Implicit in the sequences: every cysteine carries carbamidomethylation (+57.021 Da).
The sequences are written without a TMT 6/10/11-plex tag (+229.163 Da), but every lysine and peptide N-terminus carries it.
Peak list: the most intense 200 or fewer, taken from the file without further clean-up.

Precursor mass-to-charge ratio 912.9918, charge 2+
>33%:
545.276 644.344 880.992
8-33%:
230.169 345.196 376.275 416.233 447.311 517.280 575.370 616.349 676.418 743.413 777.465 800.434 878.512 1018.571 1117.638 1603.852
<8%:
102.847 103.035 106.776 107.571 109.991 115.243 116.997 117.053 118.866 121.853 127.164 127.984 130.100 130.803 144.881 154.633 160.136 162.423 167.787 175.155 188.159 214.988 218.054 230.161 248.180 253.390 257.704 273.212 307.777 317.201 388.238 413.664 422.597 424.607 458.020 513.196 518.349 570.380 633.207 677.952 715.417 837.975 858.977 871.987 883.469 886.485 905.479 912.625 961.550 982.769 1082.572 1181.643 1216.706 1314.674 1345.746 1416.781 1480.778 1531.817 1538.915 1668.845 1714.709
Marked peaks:
376.275,y1 +K
447.311,y2 +A
518.349,y3 +A
575.370,y4 +G
676.418,y5 +T
777.465,y6 +T
878.512,y7 +T
1082.572,y9 +GM(ox)
1181.643,y10 +V
1480.778,y13 +AEV
345.196,b1 +D
416.233,b2 +A
545.276,b3 +E
644.344,b4 +V
743.413,b5 +V
800.434,b6 +G
961.550,y8-CH4SO
1018.571,y9-CH4SO
1117.638,y10-CH4SO
1216.706,y11-CH4SO
1345.746,y12-CH4SO
1416.781,y13-CH4SO
883.469,b7-CH4SO
1314.674,b12-CH4SO
317.201,a1
388.238,a2
517.280,a3
616.349,a4
715.417,a5
880.992,precursor-CH4SO++
230.169,tag ion
Assignment: DAEVVGM(ox)TTTGAAK (secure)
Mods: oxidation on M7
Monoisotopic mass: 1823.9705 Da
Intensity explained: 82%
Backbone bonds with an ion: 13 of 13
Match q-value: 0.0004
Protein's organism: Mus musculus
Residues whose order the peaks leave open: none

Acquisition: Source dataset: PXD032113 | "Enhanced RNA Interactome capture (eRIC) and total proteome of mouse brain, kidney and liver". Material from Mus musculus was analysed. Ex vivo enhanced RNA interactome capture (eRIC) was used to define the RNA-bound proteomes of mouse brain, kidney and liver, comparing UV-crosslinked organ cryosections with non-crosslinked controls and with the total proteome input. The sample: strain: C57BL/6J; genotype: wild type. Protease for the digest: trypsin. Instrument: Orbitrap Fusion Lumos.